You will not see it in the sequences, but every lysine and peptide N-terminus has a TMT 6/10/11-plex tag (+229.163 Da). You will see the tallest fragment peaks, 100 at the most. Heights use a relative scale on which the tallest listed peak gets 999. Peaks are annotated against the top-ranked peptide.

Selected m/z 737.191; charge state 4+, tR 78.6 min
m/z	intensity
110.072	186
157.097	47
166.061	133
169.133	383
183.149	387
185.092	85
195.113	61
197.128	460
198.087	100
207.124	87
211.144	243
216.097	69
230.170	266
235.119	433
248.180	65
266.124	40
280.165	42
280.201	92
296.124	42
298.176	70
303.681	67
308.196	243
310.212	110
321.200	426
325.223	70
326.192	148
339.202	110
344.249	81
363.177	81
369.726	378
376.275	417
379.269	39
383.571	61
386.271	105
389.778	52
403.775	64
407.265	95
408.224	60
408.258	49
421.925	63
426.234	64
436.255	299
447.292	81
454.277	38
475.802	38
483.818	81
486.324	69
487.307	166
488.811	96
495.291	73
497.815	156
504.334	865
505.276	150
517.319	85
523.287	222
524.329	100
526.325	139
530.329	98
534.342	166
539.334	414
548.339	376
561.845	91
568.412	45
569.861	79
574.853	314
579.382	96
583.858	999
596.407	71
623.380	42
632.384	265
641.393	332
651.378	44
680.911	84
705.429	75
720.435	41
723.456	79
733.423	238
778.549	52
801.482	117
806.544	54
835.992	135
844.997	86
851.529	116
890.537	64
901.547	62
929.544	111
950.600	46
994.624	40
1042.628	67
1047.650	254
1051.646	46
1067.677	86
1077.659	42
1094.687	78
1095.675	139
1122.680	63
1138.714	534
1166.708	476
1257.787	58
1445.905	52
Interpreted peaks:
| m/z | ion |
|---|---|
| 376.28 | y(1) |
| 504.33 | y(2) |
| 641.39 | y(3) |
| 321.20 | y(3)(2+) |
| 369.73 | y(4)(2+) |
| 851.53 | y(5) |
| 950.60 | y(6) |
| 475.80 | y(6)(2+) |
| 1047.65 | y(7) |
| 524.33 | y(7)(2+) |
| 1257.79 | y(9) |
| 890.54 | y(14)(2+) |
| 386.27 | b(1) |
| 596.41 | b(3) |
| 806.54 | b(5) |
| 403.78 | b(5)(2+) |
| 447.29 | b(6)(2+) |
| 994.62 | b(7) |
| 497.82 | b(7)(2+) |
| 1095.68 | b(8) |
| 548.34 | b(8)(2+) |
| 1166.71 | b(9) |
| 583.86 | b(9)(2+) |
| 632.38 | b(10)(2+) |
| 680.91 | b(11)(2+) |
| 801.48 | b(13)(2+) |
| 845.00 | b(14)(2+) |
| 486.32 | y(2)-18 |
| 487.31 | y(2)-17 |
| 720.44 | y(4)-18 |
| 579.38 | b(3)-17 |
| 488.81 | b(7)-18(2+) |
| 1077.66 | b(8)-18 |
| 539.33 | b(8)-18(2+) |
| 574.85 | b(9)-18(2+) |
| 623.38 | b(10)-18(2+) |
| 835.99 | b(14)-18(2+) |
| 568.41 | a(3) |
| 778.55 | a(5) |
| 1067.68 | a(8) |
| 1138.71 | a(9) |
| 157.10 | int(SP-28) |
| 169.13 | int(PV-28) |
| 183.15 | int(PI-28) |
| 185.09 | int(SP) |
| 195.11 | int(PP) |
| 197.13 | int(PV) |
| 198.09 | int(QS-18) |
| 207.12 | int(PH-28) |
| 211.14 | int(PI) |
| 216.10 | int(QS) |
| 235.12 | int(PH) |
| 266.12 | int(HQ) |
| 280.17 | int(PIS-18) |
| 298.18 | int(PIS) |
| 308.20 | int(PIP) |
| 310.21 | int(LPV) |
| 339.20 | int(PIQ) |
| 363.18 | int(PHQ) |
| 407.27 | int(PLPV) |
| 426.23 | int(PIQS) |
| 436.26 | int(PPIQ) |
| 523.29 | int(PPIQS) |
| 110.07 | immonium H |
| 230.17 | intact tag |
Sequence: RPIPISTTAPPIQSPLPVIPHQK [very high, 99%]
Modifications: only the fixed ones | Elemental formula: C131[13C]8H231N33[15N]2O34 | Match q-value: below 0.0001 | Species: Equus caballus | Neutral mass: 2944.735 Da

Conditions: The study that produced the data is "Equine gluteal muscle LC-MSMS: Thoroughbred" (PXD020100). The sample is from Equus caballus. The study asks which muscle proteins and pathways underlie susceptibility to recurrent exertional rhabdomyolysis in Thoroughbred racehorses. Gluteus medius biopsies from race-trained mares taken after exercise were compared between healthy controls and RER-susceptible horses (between episodes) by TMT-labelled quantitative proteomics; dantrolene-treated susceptible horses were studied by RNA-seq. The single deposited run is a merged TMT11 multiplex containing all samples. Experimental condition: strain: Thoroughbred; material: gluteus medius muscle; mixed groups: 5 RER-susceptible and 5 control horses in one TMT11 multiplex. The protease here was trypsin. The mass spectrometer used for acquisition was Q Exactive HF.